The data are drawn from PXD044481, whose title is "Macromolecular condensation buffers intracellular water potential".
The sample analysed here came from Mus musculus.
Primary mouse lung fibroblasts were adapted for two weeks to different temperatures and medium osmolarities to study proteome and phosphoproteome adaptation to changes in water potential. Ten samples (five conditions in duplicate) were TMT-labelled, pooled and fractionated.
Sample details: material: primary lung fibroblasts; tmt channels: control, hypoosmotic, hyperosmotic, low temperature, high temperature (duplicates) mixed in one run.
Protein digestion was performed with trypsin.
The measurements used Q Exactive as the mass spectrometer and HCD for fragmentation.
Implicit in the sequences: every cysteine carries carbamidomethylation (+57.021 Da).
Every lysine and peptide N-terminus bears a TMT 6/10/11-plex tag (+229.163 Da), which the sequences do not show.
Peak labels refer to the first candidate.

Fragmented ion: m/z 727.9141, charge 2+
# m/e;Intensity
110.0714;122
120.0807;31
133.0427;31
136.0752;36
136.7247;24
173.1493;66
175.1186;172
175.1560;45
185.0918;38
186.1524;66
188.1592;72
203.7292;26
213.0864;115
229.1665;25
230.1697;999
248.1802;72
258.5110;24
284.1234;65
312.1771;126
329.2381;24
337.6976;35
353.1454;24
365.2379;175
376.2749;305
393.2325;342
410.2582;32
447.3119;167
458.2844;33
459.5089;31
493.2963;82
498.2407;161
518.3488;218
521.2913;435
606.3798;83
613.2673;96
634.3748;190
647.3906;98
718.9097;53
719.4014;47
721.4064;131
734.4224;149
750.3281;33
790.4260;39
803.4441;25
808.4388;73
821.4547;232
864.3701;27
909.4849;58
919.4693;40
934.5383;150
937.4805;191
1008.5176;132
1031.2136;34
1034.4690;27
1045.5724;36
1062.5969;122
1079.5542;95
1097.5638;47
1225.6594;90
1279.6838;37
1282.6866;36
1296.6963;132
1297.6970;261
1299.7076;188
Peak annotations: y1 +K = 376.2749 | y2 +A = 447.3119 | y3 +A = 518.3488 | y4 +E = 647.3906 | y5 +S = 734.4224 | y6 +S = 821.4547 | y7 +L = 934.5383 | y8 +Q = 1062.5969 | b1 +Y = 393.2325 | b2 +Q = 521.2913 | b3 +L = 634.3748 | b4 +S = 721.4064 | b5 +S = 808.4388 | b6 +E = 937.4805 | b7 +A = 1008.5176 | b8 +A = 1079.5542 | y6-H2O = 803.4441 | y8-NH3 = 1045.5724 | b5-H2O = 790.4260 | b6-H2O = 919.4693 | a1 = 365.2379 | a2 = 493.2963 | a3 = 606.3798 | a6 = 909.4849 | prec-H2O^2 = 718.9097 | prec-NH3^2 = 719.4014 | imm Y = 136.0752 | tag ion = 230.1697
Assignment: YQLSSEAAK, almost certain
Elemental formula: C59[13C]8H109N13[15N]2O20 | Monoisotopic mass: 1453.8182 Da | Error: -3.2 ppm | Share of listed intensity explained: 66% | Bonds covered: 8 of 8 | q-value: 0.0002 | Source protein: Vacuolar protein sorting-associated protein 45 (Vps45, P97390) | Location: 177-185 | Organism: Mus musculus | Observed mass: 1453.814 Da | Order not fixed by the main ion series: none